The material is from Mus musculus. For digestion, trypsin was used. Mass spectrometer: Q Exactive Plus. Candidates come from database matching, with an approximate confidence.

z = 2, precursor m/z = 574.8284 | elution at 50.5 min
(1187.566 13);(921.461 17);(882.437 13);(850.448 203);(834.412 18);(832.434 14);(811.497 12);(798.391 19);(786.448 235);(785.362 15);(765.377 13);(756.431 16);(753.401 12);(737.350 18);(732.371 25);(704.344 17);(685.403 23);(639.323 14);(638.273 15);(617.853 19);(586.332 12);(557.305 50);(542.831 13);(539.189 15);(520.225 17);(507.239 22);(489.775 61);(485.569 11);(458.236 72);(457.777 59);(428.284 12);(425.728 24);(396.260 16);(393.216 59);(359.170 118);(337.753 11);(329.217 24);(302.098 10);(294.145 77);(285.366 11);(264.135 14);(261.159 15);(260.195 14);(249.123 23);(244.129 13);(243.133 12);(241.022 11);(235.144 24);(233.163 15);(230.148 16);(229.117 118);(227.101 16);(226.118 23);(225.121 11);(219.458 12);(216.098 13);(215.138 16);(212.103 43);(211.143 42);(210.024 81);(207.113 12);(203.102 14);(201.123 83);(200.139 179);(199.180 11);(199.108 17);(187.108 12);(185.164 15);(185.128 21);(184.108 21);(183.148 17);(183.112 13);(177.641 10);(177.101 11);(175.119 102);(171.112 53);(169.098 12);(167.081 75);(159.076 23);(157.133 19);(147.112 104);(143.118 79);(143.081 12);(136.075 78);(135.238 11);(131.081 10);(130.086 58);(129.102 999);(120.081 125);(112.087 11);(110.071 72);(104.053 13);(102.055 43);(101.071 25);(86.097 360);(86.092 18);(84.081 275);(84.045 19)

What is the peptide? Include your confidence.
VAKPNFVVM(+15.99)K
Match probability: 99%
Close rivals: n/a

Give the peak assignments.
[(84.081, "imm K-NH3"), (104.053, "imm M"), (120.081, "imm F"), (129.102, "y1-H2O"), (130.086, "y1-NH3"), (143.118, "a2"), (147.112, "y1"), (171.112, "b2"), (230.148, "y2-CH4SO"), (294.145, "y2"), (329.217, "y3-CH4SO"), (393.216, "y3"), (396.260, "b4"), (425.728, "y7²⁺"), (428.284, "y4-CH4SO"), (457.777, "y8-CH4SO²⁺"), (489.775, "y8²⁺"), (542.831, "precursor-CH4SO²⁺"), (753.401, "y6"), (786.448, "y7-CH4SO"), (850.448, "y7")]

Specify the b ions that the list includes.
b2 and b4.

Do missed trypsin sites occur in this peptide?
No.